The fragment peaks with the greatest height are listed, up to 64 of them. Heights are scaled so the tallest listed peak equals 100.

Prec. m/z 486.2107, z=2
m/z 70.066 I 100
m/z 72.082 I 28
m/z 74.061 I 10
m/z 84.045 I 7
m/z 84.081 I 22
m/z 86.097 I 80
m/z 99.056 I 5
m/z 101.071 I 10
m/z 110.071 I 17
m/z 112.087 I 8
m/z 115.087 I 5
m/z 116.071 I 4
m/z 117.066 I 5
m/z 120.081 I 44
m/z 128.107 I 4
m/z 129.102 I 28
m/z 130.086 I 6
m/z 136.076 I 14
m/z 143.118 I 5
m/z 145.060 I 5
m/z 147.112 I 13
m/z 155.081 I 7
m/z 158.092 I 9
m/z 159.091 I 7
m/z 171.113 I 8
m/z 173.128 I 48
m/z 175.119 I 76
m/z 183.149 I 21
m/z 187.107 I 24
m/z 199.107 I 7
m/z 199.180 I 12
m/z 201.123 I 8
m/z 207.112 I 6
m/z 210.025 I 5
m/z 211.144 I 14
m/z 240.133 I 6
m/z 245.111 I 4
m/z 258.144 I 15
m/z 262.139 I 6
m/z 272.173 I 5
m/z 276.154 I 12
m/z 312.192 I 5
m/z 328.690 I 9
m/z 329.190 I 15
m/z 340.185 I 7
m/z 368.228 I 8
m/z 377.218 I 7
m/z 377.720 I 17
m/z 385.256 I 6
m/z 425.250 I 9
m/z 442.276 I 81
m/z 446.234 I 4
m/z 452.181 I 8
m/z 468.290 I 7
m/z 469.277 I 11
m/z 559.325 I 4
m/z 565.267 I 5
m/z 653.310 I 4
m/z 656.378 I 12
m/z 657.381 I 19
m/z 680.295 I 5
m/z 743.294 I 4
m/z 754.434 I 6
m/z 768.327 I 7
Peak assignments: y(1) +K = 147.112; y(2) +D = 262.139; y(4) +SC = 452.181; y(5) +I = 565.267; y(6) +D = 680.295; b(2) +GS = 145.060; y(1)-H2O = 129.102; y(1)-NH3 = 130.086; y(2)-NH3 = 245.111; a(2) = 117.066; immonium K-NH3 = 84.081; immonium L/I = 86.097; immonium F = 120.081
Suggested sequence: GSFDISCDK
Estimated confidence: 90%
Chemical formula: C40H62N10O16S; Calculated mass: 970.4066 Da; Matched intensity: 24%; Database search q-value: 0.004; Source protein: Cathelicidin antimicrobial peptide (CAMP, P49913); Precursor neutral mass: 970.407 Da

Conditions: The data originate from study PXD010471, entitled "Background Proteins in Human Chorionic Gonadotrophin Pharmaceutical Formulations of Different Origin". The biological source of the sample is Homo sapiens. Peptides were generated by digestion with trypsin. Instrument and fragmentation method: Q Exactive, HCD.